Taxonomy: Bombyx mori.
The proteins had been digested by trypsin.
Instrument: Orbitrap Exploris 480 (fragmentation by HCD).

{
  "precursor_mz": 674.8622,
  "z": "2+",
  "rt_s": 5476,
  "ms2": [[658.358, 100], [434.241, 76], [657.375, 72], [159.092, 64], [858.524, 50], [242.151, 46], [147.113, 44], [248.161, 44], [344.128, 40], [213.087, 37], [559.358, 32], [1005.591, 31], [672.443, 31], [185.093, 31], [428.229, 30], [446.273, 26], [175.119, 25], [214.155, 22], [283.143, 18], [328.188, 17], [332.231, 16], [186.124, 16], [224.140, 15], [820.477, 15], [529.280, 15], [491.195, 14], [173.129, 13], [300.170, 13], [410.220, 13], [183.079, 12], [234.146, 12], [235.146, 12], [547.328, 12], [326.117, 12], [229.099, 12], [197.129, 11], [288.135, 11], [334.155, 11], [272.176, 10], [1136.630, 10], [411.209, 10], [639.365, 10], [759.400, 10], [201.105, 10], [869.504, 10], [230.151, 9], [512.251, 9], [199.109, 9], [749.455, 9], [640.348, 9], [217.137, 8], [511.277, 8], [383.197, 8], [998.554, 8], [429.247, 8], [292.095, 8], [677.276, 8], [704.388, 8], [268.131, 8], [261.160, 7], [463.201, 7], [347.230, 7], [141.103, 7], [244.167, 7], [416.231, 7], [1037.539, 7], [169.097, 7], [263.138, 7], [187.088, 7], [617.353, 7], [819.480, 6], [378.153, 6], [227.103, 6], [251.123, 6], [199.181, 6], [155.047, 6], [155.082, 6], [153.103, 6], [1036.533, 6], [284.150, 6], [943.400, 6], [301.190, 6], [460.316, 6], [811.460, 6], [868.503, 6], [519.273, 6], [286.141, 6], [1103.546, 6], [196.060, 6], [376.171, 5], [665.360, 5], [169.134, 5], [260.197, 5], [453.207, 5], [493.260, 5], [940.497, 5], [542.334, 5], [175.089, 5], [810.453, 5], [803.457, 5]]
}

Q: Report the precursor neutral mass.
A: 1347.710 Da, where the mass equals 2 times (m/z − 1.00728).

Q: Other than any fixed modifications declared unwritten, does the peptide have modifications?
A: Yes, as follows: carbamidomethylation on K9.

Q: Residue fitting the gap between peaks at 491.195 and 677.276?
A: Difference 186.081, in line with tryptophan (W) (residue mass 186.079).

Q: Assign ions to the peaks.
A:
147.11	y1
159.09	immonium W
185.09	a2
213.09	b2
326.12	b3-H2O
332.23	y2
344.13	b3
376.17	int(PMF)
429.25	y3-NH3
446.27	y3
463.20	a4
491.20	b4
542.33	y4-NH3
559.36	y4
672.44	y5
677.28	b5
858.52	y6
1005.59	y7
1136.63	y8

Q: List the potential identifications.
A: DPMFWIINK(cam)K [good]

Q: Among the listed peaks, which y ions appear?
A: y1, y2, y3, y4, y5, y6, y7 and y8.

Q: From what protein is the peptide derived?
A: Arylphorin subunit alpha (A0A8R2C8Y4), residues 406 to 415.

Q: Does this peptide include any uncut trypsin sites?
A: None were missed.